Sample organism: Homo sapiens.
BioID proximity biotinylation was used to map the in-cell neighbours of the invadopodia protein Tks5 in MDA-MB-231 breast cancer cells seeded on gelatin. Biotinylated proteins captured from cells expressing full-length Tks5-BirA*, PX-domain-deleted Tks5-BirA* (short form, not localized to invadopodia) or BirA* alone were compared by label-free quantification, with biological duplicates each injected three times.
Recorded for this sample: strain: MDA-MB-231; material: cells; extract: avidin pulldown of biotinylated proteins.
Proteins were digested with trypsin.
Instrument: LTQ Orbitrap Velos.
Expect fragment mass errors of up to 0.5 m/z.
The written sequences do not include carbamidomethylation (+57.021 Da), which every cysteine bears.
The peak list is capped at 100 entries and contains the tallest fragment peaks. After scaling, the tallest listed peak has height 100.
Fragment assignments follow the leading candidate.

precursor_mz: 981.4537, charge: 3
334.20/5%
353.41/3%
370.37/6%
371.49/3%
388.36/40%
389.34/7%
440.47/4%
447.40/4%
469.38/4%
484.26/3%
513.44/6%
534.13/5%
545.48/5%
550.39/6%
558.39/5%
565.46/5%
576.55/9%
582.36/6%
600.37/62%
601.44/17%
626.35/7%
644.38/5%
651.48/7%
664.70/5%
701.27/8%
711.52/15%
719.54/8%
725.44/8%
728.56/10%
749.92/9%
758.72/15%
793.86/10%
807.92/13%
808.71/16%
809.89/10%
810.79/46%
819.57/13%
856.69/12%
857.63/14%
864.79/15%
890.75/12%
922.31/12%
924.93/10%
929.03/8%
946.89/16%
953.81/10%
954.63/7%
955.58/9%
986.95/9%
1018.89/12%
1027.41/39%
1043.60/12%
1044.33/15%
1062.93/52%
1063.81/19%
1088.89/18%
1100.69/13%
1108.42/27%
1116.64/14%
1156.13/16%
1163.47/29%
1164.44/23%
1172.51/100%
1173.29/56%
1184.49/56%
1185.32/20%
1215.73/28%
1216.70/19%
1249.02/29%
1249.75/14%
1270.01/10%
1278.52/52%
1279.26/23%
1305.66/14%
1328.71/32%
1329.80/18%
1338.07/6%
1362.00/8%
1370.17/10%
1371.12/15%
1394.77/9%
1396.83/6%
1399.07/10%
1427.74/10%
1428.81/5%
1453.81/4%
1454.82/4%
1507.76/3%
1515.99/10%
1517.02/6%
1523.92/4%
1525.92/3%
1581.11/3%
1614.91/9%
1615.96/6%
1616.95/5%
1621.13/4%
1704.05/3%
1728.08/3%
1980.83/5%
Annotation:
* 334.20 = b3
* 370.37 = y4-18
* 388.36 = y4
* 389.34 = y4 isotope
* 447.40 = b4
* 558.39 = b5-18
* 576.55 = b5
* 582.36 = y6-18
* 600.37 = y6
* 601.44 = y6 isotope
* 711.52 = y7-17
* 728.56 = y7
* 758.72 = b13^2
* 807.92 = b14^2
* 819.57 = b7
* 857.63 = y8
* 890.75 = b8
* 922.31 = b16^2
* 986.95 = b17^2
* 1027.41 = y18^2
* 1043.60 = b18^2
* 1062.93 = y19^2
* 1100.69 = y10
* 1108.42 = b19^2
* 1163.47 = b20-18^2 or b20-17^2
* 1172.51 = b20^2
* 1184.49 = y21^2
* 1215.73 = y11
* 1216.70 = y11 isotope
* 1249.02 = y22^2
* 1278.52 = b22^2
* 1328.71 = y12
* 1329.80 = y12 isotope
* 1399.07 = b25^2
* 1427.74 = y13
* 1428.81 = y13 isotope
* 1515.99 = b13
* 1517.02 = b13 isotope
* 1523.92 = y14-17
* 1614.91 = b14
* 1615.96 = b14 isotope
* 1704.05 = y15
* 1728.08 = b15
Hits:
- FGELEGWAPS[Formyl]HYLVLDENEQPDPSGK: good
Chemical formula: C132H188N32O45
Monoisotopic mass: 2941.3406 Da
Precursor mass error: -0.5 ppm
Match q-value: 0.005
Protein match: SH3 and PX domain-containing protein 2A (SH3PXD2A, Q5TCZ1)
Protein's organism: Homo sapiens